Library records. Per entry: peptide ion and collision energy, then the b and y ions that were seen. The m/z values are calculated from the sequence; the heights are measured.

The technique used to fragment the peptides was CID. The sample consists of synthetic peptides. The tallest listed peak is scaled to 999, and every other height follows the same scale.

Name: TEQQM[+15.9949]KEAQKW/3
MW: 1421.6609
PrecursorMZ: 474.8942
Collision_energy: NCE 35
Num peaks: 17
205.097 78 y1
231.098 343 b2
333.192 47 y2
359.156 31 b3
381.676 62 b6^2+
395.216 78 y6^2+
446.197 125 b7^2+
461.251 62 y3
468.734 140 y7^2+
487.215 16 b4
532.288 281 y4
545.745 31 b9^2+
596.793 999 y9^2+
609.793 125 b10^2+
634.250 31 b5
661.330 359 y5
1090.483 31 b9

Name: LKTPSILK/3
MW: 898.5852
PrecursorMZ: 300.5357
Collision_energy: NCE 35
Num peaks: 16
130.602 94 y2^2+
147.113 125 y1
187.144 125 y3^2+
220.647 62 b4^2+
242.186 156 b2
260.197 531 y2
264.163 250 b5^2+
279.186 62 y5^2+
320.705 156 b6^2+
329.710 219 y6^2+
343.234 31 b3
373.281 562 y3
377.247 62 b7^2+
393.758 999 y7^2+
460.313 125 y4
527.319 62 b5

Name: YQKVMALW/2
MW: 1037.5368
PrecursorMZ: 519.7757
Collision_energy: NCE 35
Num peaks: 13
205.097 490 y1
292.129 300 b2
318.181 200 y2
389.218 70 y3
417.731 70 b7^2+
420.224 60 b3
438.244 20 y7^2+
619.327 70 y5
650.333 180 b5
721.370 220 b6
747.422 639 y6
834.454 999 b7
875.481 30 y7

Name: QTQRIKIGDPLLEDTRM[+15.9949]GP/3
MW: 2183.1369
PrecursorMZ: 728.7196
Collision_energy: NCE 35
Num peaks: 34
320.127 17 y3
434.772 121 b7^2+
463.283 52 b8^2+
476.229 52 y4
514.273 121 b4
520.796 792 b9^2+
569.322 69 b10^2+
572.787 964 y10^2+
577.276 672 y5
625.864 121 b11^2+
627.357 207 b5
630.300 17 y11^2+
682.406 172 b12^2+
692.303 258 y6
715.353 17 y13^2+
746.928 86 b13^2+
755.452 138 b6
779.401 34 y14^2+
804.441 982 b14^2+
821.346 534 y7
854.965 17 b15^2+
868.536 86 b7
913.993 17 y16^2+
925.558 52 b8
933.016 103 b16^2+
934.430 534 y8
978.023 34 y17^2+
1006.533 69 b17^2+
1035.044 69 b18^2+
1040.585 723 b9
1047.514 86 y9
1137.637 17 b10
1144.567 999 y10
1316.615 69 y12

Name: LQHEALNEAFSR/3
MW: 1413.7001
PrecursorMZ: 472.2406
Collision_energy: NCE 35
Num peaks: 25
175.119 20 y1
205.113 30 y3^2+
240.632 20 y4^2+
242.150 20 b2
262.151 160 y2
305.153 20 y5^2+
346.690 70 b6^2+
362.175 180 y6^2+
379.209 30 b3
403.711 130 b7^2+
409.219 999 y3
418.717 30 y7^2+
454.235 160 y8^2+
480.257 609 y4
503.751 410 b9^2+
508.251 20 b4
577.285 20 b10^2+
579.289 80 b5
587.286 30 y10^2+
609.299 220 y5
651.315 70 y11^2+
692.373 210 b6
723.342 90 y6
806.416 60 b7
935.458 20 b8

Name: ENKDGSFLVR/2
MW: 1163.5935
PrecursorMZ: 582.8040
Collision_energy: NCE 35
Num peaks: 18
175.119 90 y1
244.093 40 b2
274.187 100 y2
372.188 40 b3
387.271 120 y3
389.672 10 b7^2+
461.261 609 y8^2+
487.215 100 b4
518.283 839 y9^2+
534.340 120 y4
544.236 20 b5
621.372 110 y5
678.393 639 y6
793.420 999 y7
891.421 20 b8
921.515 140 y8
990.489 60 b9
1035.558 20 y9

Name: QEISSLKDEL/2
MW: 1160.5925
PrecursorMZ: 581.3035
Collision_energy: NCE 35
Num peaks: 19
258.108 222 b2
261.145 278 y2
352.695 111 y6^2+
371.193 278 b3
376.171 111 y3
451.235 111 b8^2+
452.753 111 y8^2+
458.225 55 b4
504.266 777 y4
515.756 943 b9^2+
517.274 111 y9^2+
617.350 333 y5
658.341 55 b6
704.383 444 y6
786.436 55 b7
791.415 999 y7
901.463 55 b8
904.499 444 y8
1030.505 55 b9